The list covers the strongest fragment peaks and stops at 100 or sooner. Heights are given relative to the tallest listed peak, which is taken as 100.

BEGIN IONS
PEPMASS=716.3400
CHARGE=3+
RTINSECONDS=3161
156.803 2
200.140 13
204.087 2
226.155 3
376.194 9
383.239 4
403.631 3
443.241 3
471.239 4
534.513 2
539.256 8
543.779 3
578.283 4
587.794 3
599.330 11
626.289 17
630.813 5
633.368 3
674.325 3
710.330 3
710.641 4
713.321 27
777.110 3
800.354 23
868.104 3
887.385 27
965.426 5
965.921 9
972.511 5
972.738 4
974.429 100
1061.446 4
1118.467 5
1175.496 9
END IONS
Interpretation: AKPRNQGGYGGSSSSSSYGSGR [99%]
Modifications: none | Molecular formula: C86H135N31O34 | Explained intensity: 85% | Bond coverage: 11 of 21 | Precursor neutral mass: 2145.998 Da
Explained peaks: 974.429 -> y10; 887.385 -> y9; 713.321 -> y7; 800.354 -> y8; 626.289 -> y6; 200.140 -> b2; 965.921 -> y20-NH3(2+); 1175.496 -> y13; 376.194 -> y4; 539.256 -> y5; 1118.467 -> y12; 630.813 -> b13(2+); 972.511 -> b9; 965.426 -> y20-H2O(2+); 1061.446 -> y11; 578.283 -> b12-H2O(2+); 674.325 -> b14(2+); 710.330 -> p-H2O(3+); 226.155 -> KP internal; 543.779 -> b11(2+)

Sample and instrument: Sampled organism(s): Homo sapiens. Frag. method: HCD.